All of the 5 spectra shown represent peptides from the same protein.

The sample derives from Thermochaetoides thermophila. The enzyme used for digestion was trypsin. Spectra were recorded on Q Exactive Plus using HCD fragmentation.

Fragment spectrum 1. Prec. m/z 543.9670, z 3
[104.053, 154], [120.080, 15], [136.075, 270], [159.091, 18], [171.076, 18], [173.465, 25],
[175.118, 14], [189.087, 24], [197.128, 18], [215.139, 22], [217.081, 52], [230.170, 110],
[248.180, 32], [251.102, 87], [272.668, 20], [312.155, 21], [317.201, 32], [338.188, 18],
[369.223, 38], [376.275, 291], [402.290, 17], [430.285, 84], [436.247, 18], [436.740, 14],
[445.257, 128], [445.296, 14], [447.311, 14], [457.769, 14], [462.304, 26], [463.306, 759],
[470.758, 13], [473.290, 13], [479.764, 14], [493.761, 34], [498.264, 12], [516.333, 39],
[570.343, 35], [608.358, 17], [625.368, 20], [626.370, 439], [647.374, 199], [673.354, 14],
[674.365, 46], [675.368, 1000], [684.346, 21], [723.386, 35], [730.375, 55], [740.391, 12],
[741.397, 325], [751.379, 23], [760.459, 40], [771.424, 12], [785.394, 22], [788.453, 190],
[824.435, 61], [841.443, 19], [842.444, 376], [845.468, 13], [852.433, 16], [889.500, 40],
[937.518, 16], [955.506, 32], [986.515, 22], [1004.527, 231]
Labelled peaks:
376.275	y(1)
463.306	y(2)
626.370	y(3)
741.397	y(4)
842.444	y(5)
317.201	b(1)
430.285	b(2)
675.368	b(4)
788.453	b(5)
889.500	b(6)
1004.527	b(7)
445.296	y(2)-H2O
608.358	y(3)-H2O
723.386	y(4)-H2O
824.435	y(5)-H2O
937.518	y(6)-H2O
771.424	b(5)-NH3
986.515	b(7)-H2O
402.290	a(2)
516.333	a(3)
647.374	a(4)
760.459	a(5)
189.087	TD-CO internal
197.128	LT-H2O internal
215.139	LT internal
217.081	TD internal
251.102	YS internal
104.053	M immonium
136.075	Y immonium
230.170	cleaved tag
Candidate peptides:
  (+229.16)-SLNMLTDYSK(+229.16), 0.99

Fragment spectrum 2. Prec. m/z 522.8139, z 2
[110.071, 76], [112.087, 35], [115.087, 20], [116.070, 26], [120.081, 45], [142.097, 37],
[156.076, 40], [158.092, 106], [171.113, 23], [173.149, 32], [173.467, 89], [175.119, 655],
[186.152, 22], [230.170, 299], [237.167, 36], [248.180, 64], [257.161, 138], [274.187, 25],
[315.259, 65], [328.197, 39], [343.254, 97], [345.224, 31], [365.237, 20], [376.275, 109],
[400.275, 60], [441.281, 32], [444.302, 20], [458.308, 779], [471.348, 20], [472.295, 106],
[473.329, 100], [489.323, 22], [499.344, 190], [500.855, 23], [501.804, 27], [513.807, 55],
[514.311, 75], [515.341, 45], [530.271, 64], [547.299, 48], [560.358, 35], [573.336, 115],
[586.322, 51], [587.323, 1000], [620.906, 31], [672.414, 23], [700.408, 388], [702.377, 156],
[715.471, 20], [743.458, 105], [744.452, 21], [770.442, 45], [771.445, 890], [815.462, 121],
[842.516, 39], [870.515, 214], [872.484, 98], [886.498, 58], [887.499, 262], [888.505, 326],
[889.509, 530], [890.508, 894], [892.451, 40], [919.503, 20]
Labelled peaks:
175.119	y(1)
274.187	y(2)
345.224	y(3)
458.308	y(4)
573.336	y(5)
702.377	y(6)
343.254	b(1)
472.295	b(2)
587.323	b(3)
700.408	b(4)
771.445	b(5)
870.515	b(6)
158.092	y(1)-NH3
257.161	y(2)-NH3
328.197	y(3)-NH3
441.281	y(4)-NH3
315.259	a(1)
444.302	a(2)
672.414	a(4)
842.516	a(6)
513.807	p-H2O^2
171.113	AV internal
112.087	R-NH3 immonium
230.170	cleaved tag
Candidate peptides:
  (+229.16)-LEDLAVR, 0.99

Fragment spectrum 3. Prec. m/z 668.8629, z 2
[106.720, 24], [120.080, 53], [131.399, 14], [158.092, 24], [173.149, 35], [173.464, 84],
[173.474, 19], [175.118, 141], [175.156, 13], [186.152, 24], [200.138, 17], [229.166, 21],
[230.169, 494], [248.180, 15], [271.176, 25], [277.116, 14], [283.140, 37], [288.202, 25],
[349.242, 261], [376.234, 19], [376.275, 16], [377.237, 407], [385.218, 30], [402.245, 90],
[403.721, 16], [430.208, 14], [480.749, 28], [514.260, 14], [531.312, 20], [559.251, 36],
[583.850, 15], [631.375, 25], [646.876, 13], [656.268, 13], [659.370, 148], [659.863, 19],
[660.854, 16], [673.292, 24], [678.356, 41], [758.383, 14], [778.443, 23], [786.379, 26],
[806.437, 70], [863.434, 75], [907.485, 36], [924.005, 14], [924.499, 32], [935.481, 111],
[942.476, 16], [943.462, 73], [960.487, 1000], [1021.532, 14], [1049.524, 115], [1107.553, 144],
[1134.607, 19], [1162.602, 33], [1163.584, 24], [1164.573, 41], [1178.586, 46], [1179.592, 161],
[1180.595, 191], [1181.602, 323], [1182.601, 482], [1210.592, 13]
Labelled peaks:
175.118	y(1)
288.202	y(2)
402.245	y(3)
678.356	y(5)
863.434	y(7)
960.487	y(8)
480.749	y(8)^2
377.237	b(1)
531.312	b(3)
659.370	b(4)
806.437	b(5)
935.481	b(6)
1049.524	b(7)
1162.602	b(8)
158.092	y(1)-NH3
271.176	y(2)-NH3
385.218	y(3)-NH3
514.260	y(4)-NH3
942.476	y(8)-H2O
943.462	y(8)-NH3
349.242	a(1)
631.375	a(4)
778.443	a(5)
907.485	a(6)
1021.532	a(7)
1134.607	a(8)
659.863	p-H2O^2
277.116	FE internal
283.140	PGQ internal
430.208	PGQF internal
559.251	PGQFE internal
673.292	PGQFEN internal
120.080	F immonium
230.169	cleaved tag
Candidate peptides:
  (+229.16)-FPGQFENLR, 0.99

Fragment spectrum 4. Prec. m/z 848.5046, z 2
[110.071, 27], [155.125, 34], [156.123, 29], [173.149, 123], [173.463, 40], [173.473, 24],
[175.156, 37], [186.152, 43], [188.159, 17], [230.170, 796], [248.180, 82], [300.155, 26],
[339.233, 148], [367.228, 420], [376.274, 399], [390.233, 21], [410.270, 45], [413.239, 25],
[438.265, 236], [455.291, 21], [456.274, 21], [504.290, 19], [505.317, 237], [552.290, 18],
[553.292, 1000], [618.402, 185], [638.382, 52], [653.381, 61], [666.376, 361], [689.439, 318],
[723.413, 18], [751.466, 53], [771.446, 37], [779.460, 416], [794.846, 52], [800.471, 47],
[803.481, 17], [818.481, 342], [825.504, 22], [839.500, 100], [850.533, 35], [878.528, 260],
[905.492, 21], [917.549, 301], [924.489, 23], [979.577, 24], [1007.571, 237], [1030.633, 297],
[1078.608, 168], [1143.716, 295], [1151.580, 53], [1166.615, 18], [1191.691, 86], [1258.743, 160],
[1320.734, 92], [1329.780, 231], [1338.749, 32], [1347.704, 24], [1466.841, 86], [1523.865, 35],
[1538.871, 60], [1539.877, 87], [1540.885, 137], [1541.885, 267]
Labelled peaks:
376.274	y(1)
505.317	y(2)
618.402	y(3)
689.439	y(4)
818.481	y(5)
917.549	y(6)
1030.633	y(7)
1143.716	y(8)
1258.743	y(9)
1329.780	y(10)
367.228	b(1)
438.265	b(2)
553.292	b(3)
666.376	b(4)
779.460	b(5)
390.233	b(5)^2
878.528	b(6)
1007.571	b(7)
504.290	b(7)^2
1078.608	b(8)
1191.691	b(9)
1320.734	b(10)
800.471	y(5)-H2O
339.233	a(1)
410.270	a(2)
638.382	a(4)
751.466	a(5)
850.533	a(6)
979.577	a(7)
839.500	p-H2O^2
300.155	ADI internal
413.239	ADIL internal
110.071	H immonium
230.170	cleaved tag
Candidate peptides:
  (+229.16)-HADILVEALEK(+229.16), 0.99

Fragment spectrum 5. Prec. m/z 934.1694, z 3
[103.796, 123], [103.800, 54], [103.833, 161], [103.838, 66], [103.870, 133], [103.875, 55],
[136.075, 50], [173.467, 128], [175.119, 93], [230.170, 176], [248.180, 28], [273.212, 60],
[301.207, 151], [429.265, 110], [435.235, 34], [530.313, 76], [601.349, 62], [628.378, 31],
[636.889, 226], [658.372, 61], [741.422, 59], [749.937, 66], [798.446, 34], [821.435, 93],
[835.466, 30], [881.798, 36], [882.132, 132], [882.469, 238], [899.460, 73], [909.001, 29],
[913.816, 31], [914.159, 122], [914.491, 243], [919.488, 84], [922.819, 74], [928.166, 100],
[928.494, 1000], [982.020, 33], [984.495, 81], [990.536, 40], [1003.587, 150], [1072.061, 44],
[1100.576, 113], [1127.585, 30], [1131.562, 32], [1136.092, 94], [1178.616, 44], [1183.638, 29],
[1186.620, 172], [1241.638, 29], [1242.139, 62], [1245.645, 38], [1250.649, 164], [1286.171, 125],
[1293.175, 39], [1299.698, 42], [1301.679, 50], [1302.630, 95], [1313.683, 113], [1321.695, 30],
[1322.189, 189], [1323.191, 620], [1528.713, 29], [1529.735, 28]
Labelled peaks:
175.119	y(1)
435.235	y(3)
1003.587	y(6)
636.889	y(8)^2
749.937	y(10)^2
835.466	y(12)^2
909.001	y(13)^2
990.536	y(14)^2
1072.061	y(15)^2
1100.576	y(16)^2
1136.092	y(17)^2
1186.620	y(18)^2
1250.649	y(19)^2
301.207	b(1)
429.265	b(2)
530.313	b(3)
601.349	b(4)
658.372	b(5)
821.435	b(6)
984.495	b(7)
1131.562	b(8)
1302.630	b(10)
1528.713	b(12)
899.460	b(14)^2
1183.638	b(17)^2
1313.683	b(19)^2
628.378	y(8)-NH3^2
741.422	y(10)-NH3^2
798.446	y(11)-NH3^2
982.020	y(14)-NH3^2
1127.585	y(17)-NH3^2
1241.638	y(19)-H2O^2
1242.139	y(19)-NH3^2
273.212	a(1)
928.166	p-H2O^3
928.494	p-NH3^3
136.075	Y immonium
230.170	cleaved tag
Candidate peptides:
  (+229.16)-AQTAGYYFGNPELRPNK(+229.16)PYR, 0.99

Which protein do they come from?
4-aminobutyrate aminotransferase (CTHT_0025770, G0S677, Chaetomium thermophilum).

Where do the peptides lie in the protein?
SLNMLTDYSK (78-87), AQTAGYYFGNPELRPNKPYR (366-385), LEDLAVR (427-433), FPGQFENLR (434-442), HADILVEALEK (491-501).

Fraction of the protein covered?
The coverage comes to 57 of 506 residues, or 11%.